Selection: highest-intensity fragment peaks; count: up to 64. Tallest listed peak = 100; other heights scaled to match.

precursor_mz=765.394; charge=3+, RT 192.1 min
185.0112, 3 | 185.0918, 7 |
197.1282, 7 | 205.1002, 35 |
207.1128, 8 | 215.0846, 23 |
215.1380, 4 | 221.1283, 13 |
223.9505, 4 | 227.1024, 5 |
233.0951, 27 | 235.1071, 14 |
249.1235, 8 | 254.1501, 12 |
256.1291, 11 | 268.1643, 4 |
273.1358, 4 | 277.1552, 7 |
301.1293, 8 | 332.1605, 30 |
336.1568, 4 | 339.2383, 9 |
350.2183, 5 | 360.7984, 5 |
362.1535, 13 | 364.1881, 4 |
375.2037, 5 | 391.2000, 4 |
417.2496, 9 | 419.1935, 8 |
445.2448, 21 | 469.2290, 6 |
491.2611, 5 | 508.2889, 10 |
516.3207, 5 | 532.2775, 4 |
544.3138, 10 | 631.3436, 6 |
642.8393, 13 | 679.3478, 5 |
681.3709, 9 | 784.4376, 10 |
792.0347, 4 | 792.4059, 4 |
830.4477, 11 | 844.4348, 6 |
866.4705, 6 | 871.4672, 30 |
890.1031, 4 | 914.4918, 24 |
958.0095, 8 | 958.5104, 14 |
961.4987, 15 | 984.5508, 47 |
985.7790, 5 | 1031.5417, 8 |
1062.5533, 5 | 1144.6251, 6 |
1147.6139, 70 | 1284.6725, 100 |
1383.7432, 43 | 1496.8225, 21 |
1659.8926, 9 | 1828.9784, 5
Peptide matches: {"MTFSPAYLVHYLSYIYGLR": 0.99}
Elemental formula: C111H160N24O27S; Calculated monoisotopic mass: 2293.1605 Da; Taxon: Chlorobaculum tepidum; Measured neutral mass: 2293.160 Da; Order not shown by the fragments: M1-T2, P5-A6, Y14-I15, Y16-R19
Assigned peaks:
185.0112, 3 (none) | 185.0918, 7 (SP internal) |
197.1282, 7 (none) | 205.1002, 35 (a2) |
207.1128, 8 (FS-CO internal) | 215.0846, 23 (b2-H2O) |
215.1380, 4 (none) | 221.1283, 13 (TF-CO internal) |
223.9505, 4 (none) | 227.1024, 5 (none) |
233.0951, 27 (b2) | 235.1071, 14 (FS internal) |
249.1235, 8 (TF internal) | 254.1501, 12 (none) |
256.1291, 11 (SPA internal) | 268.1643, 4 (none) |
273.1358, 4 (HY-CO internal) | 277.1552, 7 (YL internal) |
301.1293, 8 (HY internal) | 332.1605, 30 (FSP internal) |
336.1568, 4 (TFS internal) | 339.2383, 9 (none) |
350.2183, 5 (LVH internal) | 360.7984, 5 (none) |
362.1535, 13 (b3-H2O) | 364.1881, 4 (YLS internal) |
375.2037, 5 (none) | 391.2000, 4 (none) |
417.2496, 9 (none) | 419.1935, 8 (SPAY internal) |
445.2448, 21 (PAYL internal) | 469.2290, 6 (none) |
491.2611, 5 (y4-NH3) | 508.2889, 10 (y4) |
516.3207, 5 (none) | 532.2775, 4 (none) |
544.3138, 10 (PAYLV internal) | 631.3436, 6 (none) |
642.8393, 13 (y10++) | 679.3478, 5 (none) |
681.3709, 9 (PAYLVH internal) | 784.4376, 10 (y6) |
792.0347, 4 (none) | 792.4059, 4 (none) |
830.4477, 11 (y13++) | 844.4348, 6 (none) |
866.4705, 6 (none) | 871.4672, 30 (y7) |
890.1031, 4 (none) | 914.4918, 24 (y15++) |
958.0095, 8 (y16++) | 958.5104, 14 (y16++ isotope) |
961.4987, 15 (none) | 984.5508, 47 (y8) |
985.7790, 5 (none) | 1031.5417, 8 (y17++) |
1062.5533, 5 (none) | 1144.6251, 6 (none) |
1147.6139, 70 (y9) | 1284.6725, 100 (y10) |
1383.7432, 43 (y11) | 1496.8225, 21 (y12) |
1659.8926, 9 (y13) | 1828.9784, 5 (none)

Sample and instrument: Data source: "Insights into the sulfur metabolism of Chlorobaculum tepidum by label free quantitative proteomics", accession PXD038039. The sample was sourced from Chlorobaculum tepidum TLS. Recorded for this sample: material: whole cell lysate; time: 20 hours post incubation. Peptides were generated by digestion with trypsin. The data were collected using HCD fragmentation.